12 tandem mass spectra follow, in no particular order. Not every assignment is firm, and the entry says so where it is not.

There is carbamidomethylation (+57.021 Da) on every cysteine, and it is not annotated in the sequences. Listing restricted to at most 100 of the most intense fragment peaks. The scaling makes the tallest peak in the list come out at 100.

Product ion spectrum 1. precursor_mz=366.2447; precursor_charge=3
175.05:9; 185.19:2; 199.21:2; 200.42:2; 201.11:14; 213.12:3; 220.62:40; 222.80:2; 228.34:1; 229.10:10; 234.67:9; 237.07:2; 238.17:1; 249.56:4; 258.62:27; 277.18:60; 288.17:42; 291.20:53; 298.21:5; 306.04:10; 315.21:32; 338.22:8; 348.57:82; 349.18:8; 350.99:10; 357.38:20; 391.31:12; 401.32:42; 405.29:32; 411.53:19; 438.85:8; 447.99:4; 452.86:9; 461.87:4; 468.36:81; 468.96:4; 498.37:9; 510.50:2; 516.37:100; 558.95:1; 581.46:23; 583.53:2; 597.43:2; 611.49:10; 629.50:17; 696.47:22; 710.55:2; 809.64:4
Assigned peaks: 175.05 y1 +R | 288.17 y2 +I | 401.32 y3 +L | 201.11 y3^2+ | 516.37 y4 +D | 258.62 y4^2+ | 629.50 y5 +L | 315.21 y5^2+ | 468.36 b4 | 234.67 b4^2+ | 581.46 b5 +L | 291.20 b5^2+ | 696.47 b6 +D | 348.57 b6^2+ | 809.64 b7 +L | 405.29 b7^2+ | 461.87 b8^2+ +I | 498.37 y4-18 | 452.86 b8-18^2+
Putative peptide: VRLVLDLIR [0.99]
Intensity explained: 70%
From protein: Large ribosomal subunit protein uL22 (rplV, A6QJ87)
Protein's organism: Staphylococcus aureus

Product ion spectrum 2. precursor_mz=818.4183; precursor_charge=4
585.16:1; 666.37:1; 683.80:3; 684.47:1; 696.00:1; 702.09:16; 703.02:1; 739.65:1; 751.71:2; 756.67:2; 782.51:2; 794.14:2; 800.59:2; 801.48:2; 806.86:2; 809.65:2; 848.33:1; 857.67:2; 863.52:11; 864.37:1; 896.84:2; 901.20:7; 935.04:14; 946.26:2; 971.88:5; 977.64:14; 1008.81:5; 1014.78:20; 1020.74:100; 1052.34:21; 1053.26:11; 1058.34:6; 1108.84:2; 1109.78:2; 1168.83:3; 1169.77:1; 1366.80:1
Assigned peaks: 946.26 y16^2+ | 702.09 y18^3+ +PD | 1108.84 y19^2+ +L | 863.52 y22^3+ +NEK | 977.64 y25^3+ +QTI | 1168.83 b10 | 1052.34 y18^2+ or y9 | 1169.77 b10 iso1
Putative peptide: VIEQTINEKLPDDFQTAEFLLEHGQLDK [0.90]
Intensity explained: 26%
From protein: Acetyl-coenzyme A carboxylase carboxyl transferase subunit beta (accD, A6QHN5)
Protein's organism: Staphylococcus aureus

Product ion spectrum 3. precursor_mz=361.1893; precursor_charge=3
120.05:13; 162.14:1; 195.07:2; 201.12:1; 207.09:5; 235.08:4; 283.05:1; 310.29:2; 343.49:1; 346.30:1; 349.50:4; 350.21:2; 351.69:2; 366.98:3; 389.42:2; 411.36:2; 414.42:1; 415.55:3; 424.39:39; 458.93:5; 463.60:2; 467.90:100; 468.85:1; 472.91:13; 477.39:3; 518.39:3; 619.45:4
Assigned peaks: 518.39 y4 | 619.45 y5 +T | 310.29 y5^2+ | 366.98 y6^2+ +I | 424.39 y7^2+ +D | 467.90 y8^2+ +S | 235.08 b2 +FS | 415.55 y7-18^2+ | 458.93 y8-18^2+ | 120.05 F immonium
Putative peptide: FSDITENKK [0.99]
Intensity explained: 80%
From protein: Lipoprotein (NWMN_0782, A0A0H3K6X5)
Protein's organism: Staphylococcus aureus

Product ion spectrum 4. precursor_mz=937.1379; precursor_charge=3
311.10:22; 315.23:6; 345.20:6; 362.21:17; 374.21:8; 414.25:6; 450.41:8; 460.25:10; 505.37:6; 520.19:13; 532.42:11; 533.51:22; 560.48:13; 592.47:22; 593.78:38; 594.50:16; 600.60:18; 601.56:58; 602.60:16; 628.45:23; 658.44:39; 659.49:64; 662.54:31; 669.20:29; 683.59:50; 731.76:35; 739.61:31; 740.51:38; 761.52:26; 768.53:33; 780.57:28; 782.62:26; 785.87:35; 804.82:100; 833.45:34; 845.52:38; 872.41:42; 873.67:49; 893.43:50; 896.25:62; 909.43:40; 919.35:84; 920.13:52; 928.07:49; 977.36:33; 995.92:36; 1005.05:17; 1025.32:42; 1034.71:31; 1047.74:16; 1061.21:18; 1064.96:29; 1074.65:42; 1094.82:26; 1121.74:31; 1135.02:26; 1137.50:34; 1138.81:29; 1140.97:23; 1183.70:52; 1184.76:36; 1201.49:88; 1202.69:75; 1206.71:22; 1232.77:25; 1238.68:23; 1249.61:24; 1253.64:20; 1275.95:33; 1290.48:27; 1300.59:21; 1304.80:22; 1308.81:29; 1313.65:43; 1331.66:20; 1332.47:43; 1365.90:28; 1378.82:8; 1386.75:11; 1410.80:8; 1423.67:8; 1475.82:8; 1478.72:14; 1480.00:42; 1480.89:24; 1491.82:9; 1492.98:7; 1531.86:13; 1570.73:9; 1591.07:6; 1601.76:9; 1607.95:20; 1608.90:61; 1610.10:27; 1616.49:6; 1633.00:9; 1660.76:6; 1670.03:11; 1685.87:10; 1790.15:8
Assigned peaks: 362.21 y3 +NTK | 533.51 y5 +NG | 662.54 y6 +E | 761.52 y7 +V | 1201.49 y11 | 601.56 y11^2+ | 1183.70 y20^2+ | 683.59 b11^2+ | 1478.72 b12 +I | 1607.95 b13 +E | 804.82 b13^2+ | 1138.81 b19^2+ | 1331.66 b23^2+ | 345.20 y3-17
Putative peptide: VIDDIFKNYEQIEPTIEVENGNTK with an M+1 precursor [0.85]
Intensity explained: 19%

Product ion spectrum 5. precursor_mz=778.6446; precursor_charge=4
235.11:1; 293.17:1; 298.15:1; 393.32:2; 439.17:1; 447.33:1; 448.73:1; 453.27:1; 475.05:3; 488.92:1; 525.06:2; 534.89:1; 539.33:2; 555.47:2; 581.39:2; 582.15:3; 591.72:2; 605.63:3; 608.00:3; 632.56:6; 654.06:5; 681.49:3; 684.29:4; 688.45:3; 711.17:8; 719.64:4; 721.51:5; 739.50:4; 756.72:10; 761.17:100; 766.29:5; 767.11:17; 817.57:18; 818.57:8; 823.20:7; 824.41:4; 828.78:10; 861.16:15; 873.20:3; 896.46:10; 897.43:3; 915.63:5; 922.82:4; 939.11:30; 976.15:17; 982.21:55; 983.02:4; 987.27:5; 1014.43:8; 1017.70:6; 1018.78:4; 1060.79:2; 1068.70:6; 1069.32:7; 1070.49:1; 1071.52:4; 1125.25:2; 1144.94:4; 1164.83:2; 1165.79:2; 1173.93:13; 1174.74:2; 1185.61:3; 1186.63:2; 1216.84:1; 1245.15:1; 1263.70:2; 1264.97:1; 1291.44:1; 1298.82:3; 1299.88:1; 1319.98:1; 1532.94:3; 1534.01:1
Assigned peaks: 582.15 y5 | 711.17 y6 +E | 1185.61 y10 | 767.11 y13^2+ +PHI | 823.20 y14^2+ +L | 1068.70 y18^2+ | 1173.93 y20^2+ +PI | 828.78 y21^3+ +H | 861.16 y22^3+ +P | 939.11 y24^3+ +AY | 982.21 y25^3+ +E | 766.29 b7 | 684.29 b12^2+ | 1186.63 y10 iso1
Putative peptide: APEAYPHPIYNNVLPHIDVFLENGYTK [0.99]
Intensity explained: 36%
From protein: Aspartate-semialdehyde dehydrogenase (asd, A0A0H3KGC8)
Protein's organism: Staphylococcus aureus

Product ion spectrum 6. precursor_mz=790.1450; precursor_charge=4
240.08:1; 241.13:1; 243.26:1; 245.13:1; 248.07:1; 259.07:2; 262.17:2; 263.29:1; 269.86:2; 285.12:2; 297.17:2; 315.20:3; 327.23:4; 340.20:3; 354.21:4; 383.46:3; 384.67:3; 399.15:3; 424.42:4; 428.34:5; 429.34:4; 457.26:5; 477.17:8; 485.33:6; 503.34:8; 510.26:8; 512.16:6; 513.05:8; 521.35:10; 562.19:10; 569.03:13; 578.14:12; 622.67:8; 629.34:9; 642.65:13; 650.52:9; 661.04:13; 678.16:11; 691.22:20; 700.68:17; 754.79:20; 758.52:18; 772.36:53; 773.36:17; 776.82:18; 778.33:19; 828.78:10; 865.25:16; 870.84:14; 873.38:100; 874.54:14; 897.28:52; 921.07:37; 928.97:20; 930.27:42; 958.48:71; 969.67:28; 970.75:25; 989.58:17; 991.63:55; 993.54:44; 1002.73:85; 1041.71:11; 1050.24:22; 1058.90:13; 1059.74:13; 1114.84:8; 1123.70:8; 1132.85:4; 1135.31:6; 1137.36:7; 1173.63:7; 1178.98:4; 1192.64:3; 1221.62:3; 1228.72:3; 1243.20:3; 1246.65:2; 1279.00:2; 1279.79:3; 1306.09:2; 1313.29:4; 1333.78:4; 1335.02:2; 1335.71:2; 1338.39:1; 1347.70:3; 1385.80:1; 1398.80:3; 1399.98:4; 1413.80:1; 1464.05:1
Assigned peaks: 262.17 y2 +DK | 510.26 y4 +TF | 758.52 y6 +TF | 873.38 y7 +D | 1173.63 y10 +NEG | 928.97 y16^2+ | 1002.73 y17^2+ +F | 1058.90 y18^2+ +I | 1123.70 y19^2+ +E | 897.28 y23^3+ | 521.35 b9^2+ | 578.14 b10^2+ +I | 930.27 y8 or y24^3+ | 1050.24 b18^2+ or y18-18^2+ | 874.54 y7 iso1
Putative peptide: QIKVEEGQEIFVEKLDVNEGDTFTFDK [0.99]
Intensity explained: 35%
From protein: Large ribosomal subunit protein bL21 (rplU, A6QHI9)
Protein's organism: Staphylococcus aureus

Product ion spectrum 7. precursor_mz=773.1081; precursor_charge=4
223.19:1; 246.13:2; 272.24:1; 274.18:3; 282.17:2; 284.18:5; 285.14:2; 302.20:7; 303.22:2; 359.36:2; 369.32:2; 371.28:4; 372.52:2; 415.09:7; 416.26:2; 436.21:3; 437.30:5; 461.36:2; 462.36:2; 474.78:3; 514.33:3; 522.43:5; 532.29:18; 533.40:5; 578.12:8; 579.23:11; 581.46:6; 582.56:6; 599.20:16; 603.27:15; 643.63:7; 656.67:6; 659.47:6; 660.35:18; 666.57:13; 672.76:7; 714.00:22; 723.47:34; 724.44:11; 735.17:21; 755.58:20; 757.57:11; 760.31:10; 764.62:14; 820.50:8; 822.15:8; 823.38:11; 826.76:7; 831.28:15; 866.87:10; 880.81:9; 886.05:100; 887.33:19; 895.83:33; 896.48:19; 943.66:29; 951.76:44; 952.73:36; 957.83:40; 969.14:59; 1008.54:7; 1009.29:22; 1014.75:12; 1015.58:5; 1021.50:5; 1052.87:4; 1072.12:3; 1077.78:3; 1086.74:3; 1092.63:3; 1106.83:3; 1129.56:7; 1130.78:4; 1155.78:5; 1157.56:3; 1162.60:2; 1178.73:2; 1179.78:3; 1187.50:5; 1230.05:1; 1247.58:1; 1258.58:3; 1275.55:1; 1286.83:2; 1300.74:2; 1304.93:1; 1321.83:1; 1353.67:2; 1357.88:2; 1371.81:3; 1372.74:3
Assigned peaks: nothing assigned
Putative peptide: unknown

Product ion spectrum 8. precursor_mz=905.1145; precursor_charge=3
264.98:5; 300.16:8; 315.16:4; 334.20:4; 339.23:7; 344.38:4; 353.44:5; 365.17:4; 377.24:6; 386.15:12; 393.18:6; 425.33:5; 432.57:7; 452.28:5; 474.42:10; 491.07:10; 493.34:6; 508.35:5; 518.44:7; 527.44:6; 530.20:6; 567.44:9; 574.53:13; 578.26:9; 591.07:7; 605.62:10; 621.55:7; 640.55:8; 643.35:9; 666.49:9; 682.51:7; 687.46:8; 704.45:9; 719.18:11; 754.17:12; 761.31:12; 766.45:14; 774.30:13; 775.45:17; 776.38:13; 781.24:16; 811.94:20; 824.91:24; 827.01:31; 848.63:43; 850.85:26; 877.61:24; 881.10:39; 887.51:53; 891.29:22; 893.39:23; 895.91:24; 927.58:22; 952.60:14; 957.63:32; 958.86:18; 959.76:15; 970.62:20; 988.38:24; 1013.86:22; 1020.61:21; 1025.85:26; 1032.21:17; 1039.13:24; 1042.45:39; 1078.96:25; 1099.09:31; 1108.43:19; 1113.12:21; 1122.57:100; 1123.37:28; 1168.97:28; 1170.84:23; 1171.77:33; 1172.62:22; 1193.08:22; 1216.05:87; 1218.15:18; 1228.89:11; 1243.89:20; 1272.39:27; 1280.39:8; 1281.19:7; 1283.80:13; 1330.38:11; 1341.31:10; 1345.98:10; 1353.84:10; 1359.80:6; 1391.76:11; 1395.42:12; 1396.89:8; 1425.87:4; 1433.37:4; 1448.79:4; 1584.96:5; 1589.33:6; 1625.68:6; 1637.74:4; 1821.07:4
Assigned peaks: nothing assigned
Putative peptide: no peptide assigned

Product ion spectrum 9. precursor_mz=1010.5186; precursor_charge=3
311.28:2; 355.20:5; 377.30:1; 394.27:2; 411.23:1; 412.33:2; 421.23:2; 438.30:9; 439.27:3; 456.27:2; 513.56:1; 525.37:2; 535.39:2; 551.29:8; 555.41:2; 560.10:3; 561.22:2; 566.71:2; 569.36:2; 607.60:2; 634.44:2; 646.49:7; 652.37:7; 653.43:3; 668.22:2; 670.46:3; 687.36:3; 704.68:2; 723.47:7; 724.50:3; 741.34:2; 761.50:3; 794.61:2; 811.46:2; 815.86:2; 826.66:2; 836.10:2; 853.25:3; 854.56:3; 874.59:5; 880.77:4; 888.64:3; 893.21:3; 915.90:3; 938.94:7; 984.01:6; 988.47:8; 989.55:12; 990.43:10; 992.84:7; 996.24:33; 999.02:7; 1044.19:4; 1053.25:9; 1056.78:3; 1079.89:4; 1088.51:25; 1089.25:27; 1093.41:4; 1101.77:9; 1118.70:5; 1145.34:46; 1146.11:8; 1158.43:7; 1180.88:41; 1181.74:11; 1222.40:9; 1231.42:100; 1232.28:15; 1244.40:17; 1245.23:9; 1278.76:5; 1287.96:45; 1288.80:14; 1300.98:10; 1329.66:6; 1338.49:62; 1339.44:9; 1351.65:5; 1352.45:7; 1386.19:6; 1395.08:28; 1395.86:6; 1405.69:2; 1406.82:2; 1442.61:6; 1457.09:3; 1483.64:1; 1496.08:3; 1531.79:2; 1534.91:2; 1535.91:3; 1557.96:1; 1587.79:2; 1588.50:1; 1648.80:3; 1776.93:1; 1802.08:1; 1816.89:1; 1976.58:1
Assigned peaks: nothing assigned
Putative peptide: unidentified

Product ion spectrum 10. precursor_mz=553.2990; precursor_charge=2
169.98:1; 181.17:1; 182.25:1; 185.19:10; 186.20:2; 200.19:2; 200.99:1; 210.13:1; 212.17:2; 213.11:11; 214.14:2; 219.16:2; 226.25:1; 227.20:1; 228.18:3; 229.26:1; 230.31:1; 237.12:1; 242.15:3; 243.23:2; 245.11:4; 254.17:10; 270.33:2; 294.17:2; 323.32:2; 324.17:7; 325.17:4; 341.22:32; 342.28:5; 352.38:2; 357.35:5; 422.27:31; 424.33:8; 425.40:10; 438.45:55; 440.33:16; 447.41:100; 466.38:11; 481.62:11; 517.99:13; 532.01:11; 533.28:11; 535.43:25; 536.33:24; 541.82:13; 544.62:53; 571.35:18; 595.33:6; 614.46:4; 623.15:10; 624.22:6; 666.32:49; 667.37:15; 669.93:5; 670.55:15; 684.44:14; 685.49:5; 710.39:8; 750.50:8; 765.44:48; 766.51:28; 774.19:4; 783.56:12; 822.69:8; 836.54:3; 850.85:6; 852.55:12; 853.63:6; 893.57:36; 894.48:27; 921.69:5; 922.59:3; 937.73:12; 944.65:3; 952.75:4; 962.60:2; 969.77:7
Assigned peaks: nothing assigned
Putative peptide: no peptide assigned

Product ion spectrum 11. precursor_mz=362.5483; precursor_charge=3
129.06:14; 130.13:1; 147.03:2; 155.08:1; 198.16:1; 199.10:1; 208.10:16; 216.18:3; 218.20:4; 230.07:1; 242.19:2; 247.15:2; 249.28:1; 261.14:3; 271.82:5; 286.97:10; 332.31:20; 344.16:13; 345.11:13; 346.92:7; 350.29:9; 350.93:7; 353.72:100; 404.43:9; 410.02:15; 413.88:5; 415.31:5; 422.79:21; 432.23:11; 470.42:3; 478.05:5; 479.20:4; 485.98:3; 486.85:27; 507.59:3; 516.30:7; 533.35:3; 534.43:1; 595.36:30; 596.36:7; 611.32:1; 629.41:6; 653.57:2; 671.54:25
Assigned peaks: nothing assigned
Putative peptide: unknown

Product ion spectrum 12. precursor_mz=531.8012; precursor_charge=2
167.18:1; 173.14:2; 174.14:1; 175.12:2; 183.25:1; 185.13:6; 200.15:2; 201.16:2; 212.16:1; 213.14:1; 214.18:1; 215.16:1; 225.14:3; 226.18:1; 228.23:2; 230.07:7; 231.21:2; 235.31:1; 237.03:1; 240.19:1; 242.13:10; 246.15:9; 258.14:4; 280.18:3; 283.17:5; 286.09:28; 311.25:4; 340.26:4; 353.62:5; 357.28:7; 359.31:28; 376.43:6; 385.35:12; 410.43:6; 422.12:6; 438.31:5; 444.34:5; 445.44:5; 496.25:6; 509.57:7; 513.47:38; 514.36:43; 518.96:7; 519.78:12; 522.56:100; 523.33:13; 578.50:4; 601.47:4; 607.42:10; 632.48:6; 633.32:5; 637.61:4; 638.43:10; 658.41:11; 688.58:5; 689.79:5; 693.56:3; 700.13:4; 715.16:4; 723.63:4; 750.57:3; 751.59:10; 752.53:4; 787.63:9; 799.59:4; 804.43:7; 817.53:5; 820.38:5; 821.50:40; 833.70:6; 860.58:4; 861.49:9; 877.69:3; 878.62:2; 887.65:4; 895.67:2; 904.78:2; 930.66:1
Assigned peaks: nothing assigned
Putative peptide: none found

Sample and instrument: The sample comes from Staphylococcus aureus subsp. aureus str. Newman. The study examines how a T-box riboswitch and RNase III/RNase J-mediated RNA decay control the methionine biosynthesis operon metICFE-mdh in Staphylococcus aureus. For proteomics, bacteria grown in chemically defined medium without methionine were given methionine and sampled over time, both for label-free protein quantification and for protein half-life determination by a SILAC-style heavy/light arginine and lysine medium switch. Proteins were digested with trypsin. Fragments were measured at unit resolution, so match them within 0.5 m/z.